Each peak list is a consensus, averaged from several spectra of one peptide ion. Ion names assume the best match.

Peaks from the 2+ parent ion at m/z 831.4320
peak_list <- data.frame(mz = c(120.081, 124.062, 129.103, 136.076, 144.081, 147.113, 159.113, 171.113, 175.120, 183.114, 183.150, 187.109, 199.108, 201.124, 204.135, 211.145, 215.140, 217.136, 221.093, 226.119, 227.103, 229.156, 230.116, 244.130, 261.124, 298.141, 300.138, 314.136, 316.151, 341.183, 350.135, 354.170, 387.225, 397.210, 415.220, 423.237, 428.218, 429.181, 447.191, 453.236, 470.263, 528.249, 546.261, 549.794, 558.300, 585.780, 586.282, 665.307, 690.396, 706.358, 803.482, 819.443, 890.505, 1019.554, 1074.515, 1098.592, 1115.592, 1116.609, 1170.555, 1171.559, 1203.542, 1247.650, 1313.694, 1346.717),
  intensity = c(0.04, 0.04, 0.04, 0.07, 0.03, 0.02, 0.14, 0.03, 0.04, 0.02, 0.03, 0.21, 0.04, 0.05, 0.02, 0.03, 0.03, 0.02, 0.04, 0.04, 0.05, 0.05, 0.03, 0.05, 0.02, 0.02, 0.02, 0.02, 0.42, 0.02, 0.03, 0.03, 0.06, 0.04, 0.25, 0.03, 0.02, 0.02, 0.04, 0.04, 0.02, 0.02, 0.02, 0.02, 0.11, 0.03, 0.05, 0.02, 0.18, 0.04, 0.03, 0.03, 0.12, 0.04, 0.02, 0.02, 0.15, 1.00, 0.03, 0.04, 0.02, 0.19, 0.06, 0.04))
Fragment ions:
* 175.120 = y1
* 423.237 = y3
* 690.396 = y6
* 803.482 = y7
* 890.505 = y8
* 1019.554 = y9
* 1116.609 = y10
* 1247.650 = y11
* 1346.717 = y12
* 187.109 = b2
* 316.151 = b3
* 415.220 = b4
* 546.261 = b5
* 1098.592 = y10-H2O
* 298.141 = b3-H2O
* 397.210 = b4-H2O
* 528.249 = b5-H2O
* 159.113 = a2
* 387.225 = a4
* 171.113 = AV internal
* 183.114 = SL-H2O internal
* 183.150 = LP-CO internal
* 199.108 = PE-CO internal
* 201.124 = SL internal
* 211.145 = LP internal
* 227.103 = PE internal
* 314.136 = PES internal
* 120.081 = imm(F)
Best match: SVEVMPESLPAVFTR
Assignment confidence: 0.99
Other contenders: none close
Mods: none
Calculated monoisotopic mass: 1660.8494 Da
Explained intensity: 71%
Order taken from the database: S1-V2, P10-V12, F13-T14

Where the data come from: In terms of species, the sample is from Escherichia coli. MS2 fragmentation method: HCD.